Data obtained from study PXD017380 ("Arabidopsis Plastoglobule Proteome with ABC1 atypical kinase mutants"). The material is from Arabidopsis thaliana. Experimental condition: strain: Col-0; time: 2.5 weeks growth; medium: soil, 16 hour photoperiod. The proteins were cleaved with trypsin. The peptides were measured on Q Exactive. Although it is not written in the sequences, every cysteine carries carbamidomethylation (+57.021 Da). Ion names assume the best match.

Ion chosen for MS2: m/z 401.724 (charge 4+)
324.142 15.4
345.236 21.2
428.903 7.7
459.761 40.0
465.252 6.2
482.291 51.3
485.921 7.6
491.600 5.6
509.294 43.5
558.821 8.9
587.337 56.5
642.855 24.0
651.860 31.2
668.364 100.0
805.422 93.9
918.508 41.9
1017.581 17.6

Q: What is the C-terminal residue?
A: Residue: arginine (R).

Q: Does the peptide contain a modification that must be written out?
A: No, none to report.

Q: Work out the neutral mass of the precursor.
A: The value is 1602.867 Da, the product of (m/z − 1.00728) and 4.

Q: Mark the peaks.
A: 482.29 [y(4)] | 668.36 [y(5)] | 805.42 [y(6)] | 918.51 [y(7)] | 459.76 [y(7)++] | 1017.58 [y(8)] | 509.29 [y(8)++] | 558.82 [y(9)++] | 587.34 [y(10)++] | 651.86 [y(11)++] | 465.25 [y(4)-NH3] | 642.86 [y(11)-H2O++]

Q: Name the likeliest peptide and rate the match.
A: {"LSTEGVVIHWHGIR": "near certain, 99%"}